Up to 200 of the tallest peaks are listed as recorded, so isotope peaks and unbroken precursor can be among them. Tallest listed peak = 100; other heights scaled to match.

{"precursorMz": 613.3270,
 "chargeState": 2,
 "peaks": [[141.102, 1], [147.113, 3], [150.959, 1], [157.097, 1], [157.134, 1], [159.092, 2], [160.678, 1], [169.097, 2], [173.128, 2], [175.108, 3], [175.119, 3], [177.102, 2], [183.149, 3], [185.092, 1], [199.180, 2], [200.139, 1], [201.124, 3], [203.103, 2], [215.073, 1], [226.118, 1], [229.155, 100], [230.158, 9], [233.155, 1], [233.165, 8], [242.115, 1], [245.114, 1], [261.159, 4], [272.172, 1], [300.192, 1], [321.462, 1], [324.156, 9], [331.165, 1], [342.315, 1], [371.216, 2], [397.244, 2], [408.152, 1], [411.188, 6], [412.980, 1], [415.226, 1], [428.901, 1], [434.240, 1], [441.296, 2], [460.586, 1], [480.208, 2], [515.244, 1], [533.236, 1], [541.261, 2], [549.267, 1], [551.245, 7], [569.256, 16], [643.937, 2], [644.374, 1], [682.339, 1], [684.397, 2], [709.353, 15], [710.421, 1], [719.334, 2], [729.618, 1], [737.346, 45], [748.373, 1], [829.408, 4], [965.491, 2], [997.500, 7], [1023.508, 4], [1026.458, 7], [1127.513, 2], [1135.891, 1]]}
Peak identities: y2 229.155, y3 300.192, y4 397.244, y10 965.491, b2 261.159, b8 829.408, b10 997.500, a2 233.165, AP-CO internal 141.102, AP internal 169.097, PPE internal 324.156, PPES internal 411.188, PPESSA internal 569.256, y2 iso1 230.158
Proposed peptides:
1. IFPPESSAPAPL (prob. 30%)
Precursor neutral mass: 1224.639 Da

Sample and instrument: Taxon: Mus musculus. Experimental condition: material: RNA pull-down eluate from differentiated neuronal cell lysate; extract: desthiobiotinylated RNA affinity purification. The digesting enzyme was trypsin. Spectra were acquired on Q Exactive HF. Fragments with a clear isotope pattern were recalculated as singly charged ions.